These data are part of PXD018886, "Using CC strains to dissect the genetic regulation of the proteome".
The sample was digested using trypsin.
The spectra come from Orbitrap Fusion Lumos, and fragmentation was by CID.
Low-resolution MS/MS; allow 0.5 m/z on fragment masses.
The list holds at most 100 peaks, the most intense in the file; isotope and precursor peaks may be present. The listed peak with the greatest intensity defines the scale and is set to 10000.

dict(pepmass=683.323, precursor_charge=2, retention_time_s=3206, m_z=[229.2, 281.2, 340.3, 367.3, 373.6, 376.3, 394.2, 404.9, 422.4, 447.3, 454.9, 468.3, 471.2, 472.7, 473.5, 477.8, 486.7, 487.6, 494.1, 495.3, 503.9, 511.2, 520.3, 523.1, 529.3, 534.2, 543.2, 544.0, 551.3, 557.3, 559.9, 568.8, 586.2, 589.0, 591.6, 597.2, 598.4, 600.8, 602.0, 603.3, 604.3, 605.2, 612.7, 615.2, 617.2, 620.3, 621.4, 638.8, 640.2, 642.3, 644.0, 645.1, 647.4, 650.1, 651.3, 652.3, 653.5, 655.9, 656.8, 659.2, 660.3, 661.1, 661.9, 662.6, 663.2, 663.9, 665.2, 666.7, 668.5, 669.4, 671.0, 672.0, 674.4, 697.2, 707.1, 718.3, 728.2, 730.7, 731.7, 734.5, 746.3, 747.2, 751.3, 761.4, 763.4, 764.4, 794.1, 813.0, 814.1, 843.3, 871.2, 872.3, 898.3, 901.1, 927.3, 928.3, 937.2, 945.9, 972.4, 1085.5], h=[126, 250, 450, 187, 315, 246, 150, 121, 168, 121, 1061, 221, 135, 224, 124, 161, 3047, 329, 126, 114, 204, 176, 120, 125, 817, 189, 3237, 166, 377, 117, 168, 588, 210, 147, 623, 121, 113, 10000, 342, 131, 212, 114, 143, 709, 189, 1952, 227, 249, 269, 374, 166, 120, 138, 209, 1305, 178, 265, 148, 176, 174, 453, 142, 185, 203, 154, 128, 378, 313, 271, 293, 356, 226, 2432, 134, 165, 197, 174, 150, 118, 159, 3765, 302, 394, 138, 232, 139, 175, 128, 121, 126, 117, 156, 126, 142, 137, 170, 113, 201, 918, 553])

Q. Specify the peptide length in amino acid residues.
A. A total of 9 residues.

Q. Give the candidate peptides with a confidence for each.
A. {"(+229.16)-HTM(+15.99)MPELDF": "99%"}

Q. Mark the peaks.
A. 281.2 = y2; 620.3 = y5; 751.3 = y6; 468.3 = b2; 615.2 = b3; 746.3 = b4; 972.4 = b6; 486.7 = b6++; 1085.5 = b7; 543.2 = b7++; 600.8 = b8++; 674.4 = p-H2O++; 621.4 = y5 13C; 747.2 = b4 13C

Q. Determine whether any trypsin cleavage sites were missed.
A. There are none.

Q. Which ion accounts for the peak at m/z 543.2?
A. The annotation at m/z 543.2 is b7++, which stands for the first 7 residues (HTMMPEL), charge 2+.

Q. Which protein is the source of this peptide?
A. Perilipin-5 (Plin5, Q8BVZ1), residues 455 to 463.